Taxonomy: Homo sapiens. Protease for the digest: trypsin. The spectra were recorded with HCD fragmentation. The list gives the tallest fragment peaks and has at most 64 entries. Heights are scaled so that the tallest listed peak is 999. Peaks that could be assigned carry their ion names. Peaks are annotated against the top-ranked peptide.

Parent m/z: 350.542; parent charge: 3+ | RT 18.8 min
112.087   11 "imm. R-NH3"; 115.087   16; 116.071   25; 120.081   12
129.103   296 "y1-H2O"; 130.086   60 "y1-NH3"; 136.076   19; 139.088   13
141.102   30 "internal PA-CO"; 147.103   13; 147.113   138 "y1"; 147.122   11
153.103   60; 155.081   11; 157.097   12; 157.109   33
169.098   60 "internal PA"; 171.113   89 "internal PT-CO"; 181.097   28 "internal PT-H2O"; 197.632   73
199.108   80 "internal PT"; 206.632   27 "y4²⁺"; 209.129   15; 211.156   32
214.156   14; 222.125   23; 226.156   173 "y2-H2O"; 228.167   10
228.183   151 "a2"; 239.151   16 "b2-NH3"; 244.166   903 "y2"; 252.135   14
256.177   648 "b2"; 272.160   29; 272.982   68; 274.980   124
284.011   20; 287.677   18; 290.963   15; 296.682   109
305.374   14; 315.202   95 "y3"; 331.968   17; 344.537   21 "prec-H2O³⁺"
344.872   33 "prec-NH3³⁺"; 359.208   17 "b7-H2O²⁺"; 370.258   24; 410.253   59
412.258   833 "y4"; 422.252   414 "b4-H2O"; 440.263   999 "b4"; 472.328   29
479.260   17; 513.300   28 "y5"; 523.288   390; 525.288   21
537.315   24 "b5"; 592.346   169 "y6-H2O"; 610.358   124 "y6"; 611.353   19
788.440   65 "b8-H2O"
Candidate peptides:
  RVPSPTPAPK [99%]
Molecular formula: C47H80N14O13
Theoretical neutral mass: 1048.6029 Da
Matched intensity: 80%
Bond coverage: 7 of 9
Source protein: Serine/arginine repetitive matrix protein 2 (SRRM2, Q9UQ35)
Location: 2578-2587
Species: Homo sapiens